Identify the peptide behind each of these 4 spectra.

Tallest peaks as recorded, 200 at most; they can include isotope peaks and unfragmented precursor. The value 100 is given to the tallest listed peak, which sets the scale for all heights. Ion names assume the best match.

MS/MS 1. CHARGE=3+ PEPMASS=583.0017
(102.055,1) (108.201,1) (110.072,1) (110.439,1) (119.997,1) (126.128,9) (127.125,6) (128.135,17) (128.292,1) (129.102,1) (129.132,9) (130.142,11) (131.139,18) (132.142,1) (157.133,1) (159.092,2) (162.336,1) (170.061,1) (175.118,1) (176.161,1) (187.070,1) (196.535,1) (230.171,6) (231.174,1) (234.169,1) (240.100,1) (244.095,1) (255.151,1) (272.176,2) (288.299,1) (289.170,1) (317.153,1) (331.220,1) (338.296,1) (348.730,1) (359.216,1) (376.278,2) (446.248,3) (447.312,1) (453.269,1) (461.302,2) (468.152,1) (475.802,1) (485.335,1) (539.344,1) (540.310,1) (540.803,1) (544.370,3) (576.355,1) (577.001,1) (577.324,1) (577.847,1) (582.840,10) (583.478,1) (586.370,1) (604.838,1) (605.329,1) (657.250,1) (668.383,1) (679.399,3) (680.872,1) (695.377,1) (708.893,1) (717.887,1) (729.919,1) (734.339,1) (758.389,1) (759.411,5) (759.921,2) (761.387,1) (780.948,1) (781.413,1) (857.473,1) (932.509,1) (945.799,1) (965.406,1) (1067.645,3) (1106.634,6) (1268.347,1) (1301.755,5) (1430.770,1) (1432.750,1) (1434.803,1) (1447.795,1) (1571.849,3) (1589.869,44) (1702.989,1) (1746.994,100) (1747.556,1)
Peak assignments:
376.278  y1 +K(tmt)
539.344  y2 +Y
668.383  y3 +E
577.847  y5(2+) +K(tmt)E
1301.755  y6 +F
708.893  y7(2+) +D
331.220  b1 +(tmt)-T
446.248  b2 +D
540.310  b5(2+) +FK(tmt)E
604.838  b6(2+) +E
577.001  precursor-H2O(3+)
577.324  precursor-NH3(3+)
1746.994  precursor
102.055  E immonium
230.171  whole tag
126.128  reporter
127.125  reporter
128.135  reporter
129.132  reporter
130.142  reporter
131.139  reporter
132.142  reporter isotope
231.174  whole tag isotope
Hits:
1. (tmt)-TDFK(tmt)EEYK(tmt)	strong

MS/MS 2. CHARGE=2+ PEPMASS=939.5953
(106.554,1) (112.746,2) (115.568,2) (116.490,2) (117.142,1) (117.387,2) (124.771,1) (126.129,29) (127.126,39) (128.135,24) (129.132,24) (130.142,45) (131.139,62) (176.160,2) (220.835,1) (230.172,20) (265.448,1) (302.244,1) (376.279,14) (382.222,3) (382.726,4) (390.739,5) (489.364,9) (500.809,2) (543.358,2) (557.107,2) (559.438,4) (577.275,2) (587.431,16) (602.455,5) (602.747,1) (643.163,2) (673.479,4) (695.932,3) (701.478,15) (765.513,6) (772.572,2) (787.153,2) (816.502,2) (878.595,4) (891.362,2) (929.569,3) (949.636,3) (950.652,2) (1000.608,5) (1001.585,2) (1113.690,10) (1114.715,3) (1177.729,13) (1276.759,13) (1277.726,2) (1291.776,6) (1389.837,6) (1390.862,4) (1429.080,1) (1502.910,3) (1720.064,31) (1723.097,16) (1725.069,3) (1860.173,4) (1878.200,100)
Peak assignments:
376.279  y1 +K(tmt)
489.364  y2 +L
765.513  y4 +YI
878.595  y5 +L
949.636  y6 +A
1177.729  y8 +PM
1291.776  y9 +N
587.431  b1 +(tmt)-K(tmt)
701.478  b2 +N
929.569  b4 +PM
1000.608  b5 +A
500.809  b5(2+)
1113.690  b6 +L
1276.759  b7 +Y
1389.837  b8 +I
559.438  a1
673.479  a2
1878.200  precursor
230.172  whole tag
126.129  reporter
127.126  reporter
128.135  reporter
129.132  reporter
130.142  reporter
131.139  reporter
Hits:
1. (tmt)-K(tmt)NPMALYILK(tmt)	very strong

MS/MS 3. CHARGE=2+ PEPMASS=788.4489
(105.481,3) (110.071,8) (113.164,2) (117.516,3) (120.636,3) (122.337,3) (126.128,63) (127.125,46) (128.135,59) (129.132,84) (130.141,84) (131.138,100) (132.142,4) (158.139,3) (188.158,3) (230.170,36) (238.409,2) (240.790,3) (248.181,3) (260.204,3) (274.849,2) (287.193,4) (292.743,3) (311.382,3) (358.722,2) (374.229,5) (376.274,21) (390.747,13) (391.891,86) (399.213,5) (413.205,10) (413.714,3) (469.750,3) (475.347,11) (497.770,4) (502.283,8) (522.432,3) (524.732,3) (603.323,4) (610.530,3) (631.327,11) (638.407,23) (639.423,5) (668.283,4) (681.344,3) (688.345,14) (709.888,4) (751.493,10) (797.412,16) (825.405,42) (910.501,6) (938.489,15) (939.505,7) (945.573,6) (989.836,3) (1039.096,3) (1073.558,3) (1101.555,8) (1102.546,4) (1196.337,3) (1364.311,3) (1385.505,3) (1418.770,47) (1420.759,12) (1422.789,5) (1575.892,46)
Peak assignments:
376.274  y1 +K(tmt)
475.347  y2 +V
638.407  y3 +Y
751.493  y4 +I
945.573  y6 +GH
287.193  b1 +(tmt)-G
374.229  b2 +S
502.283  b3 +Q
631.327  b4 +E
688.345  b5 +G
825.405  b6 +H
413.205  b6(2+)
938.489  b7 +I
469.750  b7(2+)
1101.555  b8 +Y
797.412  a6
910.501  a7
1073.558  a8
1575.892  precursor
110.071  H immonium
230.170  whole tag
126.128  reporter
127.125  reporter
128.135  reporter
129.132  reporter
130.141  reporter
131.138  reporter
132.142  reporter isotope
Hits:
1. (tmt)-GSQEGHIYVK(tmt)	very strong

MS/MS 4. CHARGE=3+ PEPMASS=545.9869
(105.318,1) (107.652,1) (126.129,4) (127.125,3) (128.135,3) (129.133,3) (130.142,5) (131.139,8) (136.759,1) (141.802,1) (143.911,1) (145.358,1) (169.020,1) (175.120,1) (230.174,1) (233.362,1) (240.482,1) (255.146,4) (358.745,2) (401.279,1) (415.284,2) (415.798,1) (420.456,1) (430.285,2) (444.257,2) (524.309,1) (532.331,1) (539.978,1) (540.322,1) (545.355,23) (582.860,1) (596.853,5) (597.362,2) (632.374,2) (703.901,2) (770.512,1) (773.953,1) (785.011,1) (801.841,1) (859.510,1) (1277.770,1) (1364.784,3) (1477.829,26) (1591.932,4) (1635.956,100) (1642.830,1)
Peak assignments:
175.120  y1 +R
444.257  y4 +ATP
358.745  b2(2+) +(tmt)-EK(tmt)
415.284  b3(2+) +I
532.331  b5(2+) +FS
596.853  b6(2+) +E
632.374  b7(2+) +A
1364.784  b8 +T
255.146  y2-NH3
539.978  precursor-H2O(3+)
540.322  precursor-NH3(3+)
1635.956  precursor
126.129  reporter
127.125  reporter
128.135  reporter
129.133  reporter
130.142  reporter
131.139  reporter
Hits:
1. (tmt)-EK(tmt)IFSEATPR	strong

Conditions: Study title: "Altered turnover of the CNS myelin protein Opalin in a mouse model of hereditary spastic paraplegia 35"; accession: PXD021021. Sample origin: Mus musculus. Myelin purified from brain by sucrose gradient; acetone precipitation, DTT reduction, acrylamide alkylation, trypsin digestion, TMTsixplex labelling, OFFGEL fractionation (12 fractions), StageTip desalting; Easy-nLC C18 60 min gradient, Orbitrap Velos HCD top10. Proteins were digested with trypsin. The spectra were recorded on LTQ Orbitrap Velos. Fragment m/z values are singly charged equivalents where a charge could be assigned, and as recorded otherwise.